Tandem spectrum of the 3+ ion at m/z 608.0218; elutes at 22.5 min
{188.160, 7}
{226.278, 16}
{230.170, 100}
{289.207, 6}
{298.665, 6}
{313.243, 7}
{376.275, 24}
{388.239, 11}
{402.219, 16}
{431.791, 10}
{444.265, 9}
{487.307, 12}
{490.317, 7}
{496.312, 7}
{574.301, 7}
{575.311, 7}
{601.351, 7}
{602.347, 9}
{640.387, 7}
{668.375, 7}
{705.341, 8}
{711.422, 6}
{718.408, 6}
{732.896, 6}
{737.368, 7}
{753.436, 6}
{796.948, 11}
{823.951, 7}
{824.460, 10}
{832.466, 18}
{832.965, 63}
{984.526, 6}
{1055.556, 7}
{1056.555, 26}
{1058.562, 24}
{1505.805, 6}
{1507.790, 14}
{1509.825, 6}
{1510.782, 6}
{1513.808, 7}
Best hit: (+229.16)-SAVNTEEEK(+229.16)K(+229.16)
Estimated confidence: 99%
Modified residues: a TMT 6/10/11-plex tag on the N-terminus, a TMT 6/10/11-plex tag on K9 and a TMT 6/10/11-plex tag on K10
Molecular formula: C70[13C]12H139N16[15N]3O26
Error: -0.9 ppm
Intensity explained: 37%
Backbone bonds with an ion: 7 of 9
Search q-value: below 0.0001
Fragment assignments:
230.17: intact tag
289.21: a1
376.28: y1
388.24: b2
431.79: y3^2+
487.31: b3
496.31: y4^2+
601.35: b4
602.35: parent-NH3^3+
668.38: y7^2+
753.44: y9^2+

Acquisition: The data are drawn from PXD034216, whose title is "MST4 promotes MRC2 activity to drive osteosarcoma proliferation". Sample: Homo sapiens. Sample conditions: strain: SaOS-2; material: osteosarcoma cells; tmt mix: MST4 overexpression and empty vector control, three replicates each. Cleavage enzyme: trypsin. Recorded with HCD fragmentation (instrument: Orbitrap Fusion).